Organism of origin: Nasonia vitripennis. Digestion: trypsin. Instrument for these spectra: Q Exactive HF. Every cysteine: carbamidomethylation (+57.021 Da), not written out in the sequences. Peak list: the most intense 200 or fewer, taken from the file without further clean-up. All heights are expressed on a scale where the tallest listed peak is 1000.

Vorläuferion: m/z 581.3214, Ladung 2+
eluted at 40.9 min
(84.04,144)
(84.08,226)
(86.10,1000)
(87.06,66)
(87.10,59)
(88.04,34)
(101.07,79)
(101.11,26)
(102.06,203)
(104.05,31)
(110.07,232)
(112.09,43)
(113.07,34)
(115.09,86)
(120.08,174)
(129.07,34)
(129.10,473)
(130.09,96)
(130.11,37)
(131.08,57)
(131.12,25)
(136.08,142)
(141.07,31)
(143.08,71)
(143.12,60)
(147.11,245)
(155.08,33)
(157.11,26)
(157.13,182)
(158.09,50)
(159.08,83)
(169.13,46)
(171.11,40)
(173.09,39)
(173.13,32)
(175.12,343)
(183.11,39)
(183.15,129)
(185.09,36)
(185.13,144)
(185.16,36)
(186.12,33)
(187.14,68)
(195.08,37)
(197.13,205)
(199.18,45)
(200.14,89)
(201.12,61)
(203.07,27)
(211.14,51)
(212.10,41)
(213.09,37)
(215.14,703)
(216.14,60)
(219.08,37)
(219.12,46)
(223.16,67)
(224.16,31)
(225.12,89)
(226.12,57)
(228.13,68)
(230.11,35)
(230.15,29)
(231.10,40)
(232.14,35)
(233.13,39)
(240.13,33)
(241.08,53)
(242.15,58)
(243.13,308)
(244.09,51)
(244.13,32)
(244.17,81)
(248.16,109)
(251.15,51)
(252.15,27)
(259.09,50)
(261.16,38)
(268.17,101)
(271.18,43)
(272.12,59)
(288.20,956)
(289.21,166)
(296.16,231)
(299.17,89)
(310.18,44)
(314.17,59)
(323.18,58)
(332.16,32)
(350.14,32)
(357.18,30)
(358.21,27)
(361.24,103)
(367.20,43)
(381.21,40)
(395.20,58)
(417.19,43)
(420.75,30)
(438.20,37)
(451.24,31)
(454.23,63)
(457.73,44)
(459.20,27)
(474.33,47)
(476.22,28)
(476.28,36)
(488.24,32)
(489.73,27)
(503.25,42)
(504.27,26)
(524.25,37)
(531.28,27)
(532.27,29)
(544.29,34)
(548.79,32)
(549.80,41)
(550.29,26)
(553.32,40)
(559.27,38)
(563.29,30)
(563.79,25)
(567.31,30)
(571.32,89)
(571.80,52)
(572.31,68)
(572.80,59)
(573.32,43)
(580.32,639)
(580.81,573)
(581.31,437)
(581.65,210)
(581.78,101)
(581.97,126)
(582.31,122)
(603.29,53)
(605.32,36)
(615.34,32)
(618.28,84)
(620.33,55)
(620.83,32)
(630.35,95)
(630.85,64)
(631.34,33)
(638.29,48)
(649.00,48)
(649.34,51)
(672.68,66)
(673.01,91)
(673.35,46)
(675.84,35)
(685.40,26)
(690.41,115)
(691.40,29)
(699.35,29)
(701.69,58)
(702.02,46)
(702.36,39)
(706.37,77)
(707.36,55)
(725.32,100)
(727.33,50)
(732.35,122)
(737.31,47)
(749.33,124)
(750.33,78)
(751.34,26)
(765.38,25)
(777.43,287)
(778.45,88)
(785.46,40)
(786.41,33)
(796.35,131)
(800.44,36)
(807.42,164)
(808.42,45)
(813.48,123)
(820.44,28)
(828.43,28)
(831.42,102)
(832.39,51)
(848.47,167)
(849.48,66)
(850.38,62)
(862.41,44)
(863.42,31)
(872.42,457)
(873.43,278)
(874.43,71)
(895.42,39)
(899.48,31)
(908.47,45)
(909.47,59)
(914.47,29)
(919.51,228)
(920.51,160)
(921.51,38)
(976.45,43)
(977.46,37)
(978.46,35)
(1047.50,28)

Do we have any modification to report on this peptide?
No reportable modification.

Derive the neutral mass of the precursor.
1160.628 Da, calculated as (m/z − 1.00728) × 2.

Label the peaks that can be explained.
- 86.10: Imm-L/I
- 215.14: a2
- 129.10: y1-H2O
- 243.13: b2
- 777.43: y7
- 147.11: y1
- 296.16: b3-H2O
- 919.51: y9
- 84.08: Imm-K-NH3
- 102.06: a1
- 848.47: y8
- 920.51: y9 iso1
- 84.04: Imm-E-H2O
- 690.41: y6
- 248.16: y2
- 361.24: y3
- 130.09: y1-NH3
- 225.12: b2-H2O
- 572.31: prec-H2O++
- 849.48: y8 iso1
- 454.23: b5-H2O
- 216.14: a2 iso1
- 314.17: b3
- 87.10: Imm-L/I iso1
- 474.33: y4
- 367.20: b4-H2O
- 212.10: AAS-H2O internal
- 559.27: b6
- 921.51: y9 iso2
- 130.11: y1-H2O iso1
- 230.11: AAS internal
- 230.15: y2-H2O
- 531.28: a6
- 101.11: Imm-K

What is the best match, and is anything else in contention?
ELAASSEIITK
Est. probability: 99%
Probable co-eluting peptide: DDGGKYTIVASNEYGR (3+), giving y1 175.12, y2 232.14, y3 395.20, y5 638.29, y6 725.32, b7 737.31, y7 796.35, y8 895.42